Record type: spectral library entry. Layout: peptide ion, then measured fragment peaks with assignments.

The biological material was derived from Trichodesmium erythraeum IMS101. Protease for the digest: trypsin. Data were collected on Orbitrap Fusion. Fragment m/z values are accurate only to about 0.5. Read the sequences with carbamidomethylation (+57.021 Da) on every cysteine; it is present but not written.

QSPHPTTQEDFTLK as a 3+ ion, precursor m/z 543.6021
(129.21 9)
(130.24 15)
(147.12 17) "y1"
(166.14 8)
(170.05 8)
(171.10 20)
(198.14 8) "b2-H2O"
(199.07 9) "b2-NH3"
(202.66 7)
(207.09 17)
(235.12 33)
(241.13 17)
(258.17 23)
(260.23 14) "y2"
(346.14 7)
(361.21 16) "y3"
(404.21 12)
(405.17 28)
(415.15 8)
(432.16 41) "b4-H2O"
(433.15 41) "b4-NH3"
(434.20 9) "b4-NH3 iso1"
(457.15 6)
(508.25 20) "y4"
(526.18 7)
(531.95 6)
(537.84 7) "precursor-H2O+++"
(552.17 13) "b10-H2O++"
(586.24 9)
(587.21 8)
(588.26 7)
(590.29 7)
(590.75 7) "y10++"
(603.28 10)
(604.24 7)
(613.24 14)
(623.30 23) "y5"
(624.32 10) "y5 iso1"
(631.23 14) "b6-NH3"
(672.22 7)
(674.28 8)
(681.35 7)
(688.29 7)
(696.31 9)
(714.28 15)
(732.30 13)
(734.27 9)
(745.31 9)
(749.32 8) "b7"
(752.34 30) "y6"
(753.31 11) "y6 iso1"
(802.37 100)
(860.31 8) "b8-NH3"
(863.36 18) "y7-NH3"
(864.40 8) "y7-NH3 iso1"
(880.44 9) "y7"
(901.45 20)
(981.44 15) "y8"
(982.45 7) "y8 iso1"
(1082.49 11) "y9"
(1083.49 7) "y9 iso1"
(1104.43 8) "b10-NH3"
(1179.50 24) "y10"
(1180.51 15) "y10 iso1"
How sure: 99%